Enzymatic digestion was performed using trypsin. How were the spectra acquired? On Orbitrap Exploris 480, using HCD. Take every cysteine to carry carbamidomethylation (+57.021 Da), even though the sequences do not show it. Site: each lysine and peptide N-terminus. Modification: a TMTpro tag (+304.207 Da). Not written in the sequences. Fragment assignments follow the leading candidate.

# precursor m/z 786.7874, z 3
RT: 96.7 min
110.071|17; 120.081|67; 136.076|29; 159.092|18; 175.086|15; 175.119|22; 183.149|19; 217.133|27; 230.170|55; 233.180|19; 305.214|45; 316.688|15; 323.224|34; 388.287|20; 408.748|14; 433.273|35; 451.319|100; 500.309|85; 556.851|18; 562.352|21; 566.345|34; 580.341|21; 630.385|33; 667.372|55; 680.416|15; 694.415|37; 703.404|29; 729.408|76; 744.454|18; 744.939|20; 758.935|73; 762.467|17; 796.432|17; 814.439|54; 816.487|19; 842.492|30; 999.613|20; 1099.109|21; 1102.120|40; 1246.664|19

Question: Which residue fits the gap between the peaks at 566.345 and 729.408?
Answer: The spacing of 163.063 matches tyrosine (Y), whose residue mass is 163.063.

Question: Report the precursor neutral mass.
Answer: Multiplying (m/z − 1.00728) by 3 gives a neutral mass of 2357.340 Da.

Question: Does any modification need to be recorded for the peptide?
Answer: None to report.

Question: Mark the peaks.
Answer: 120.081: imm(F), 136.076: imm(Y), 305.214: whole tag, 451.319: y1, 500.309: b3 2+, 556.851: b4 2+, 566.345: y2, 630.385: b5 2+, 694.415: b6 2+, 729.408: y3, 758.935: b7 2+, 842.492: y4, 999.613: b3, 1246.664: y7

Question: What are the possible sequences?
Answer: FKDIFQEIYDK
Reliability: 99%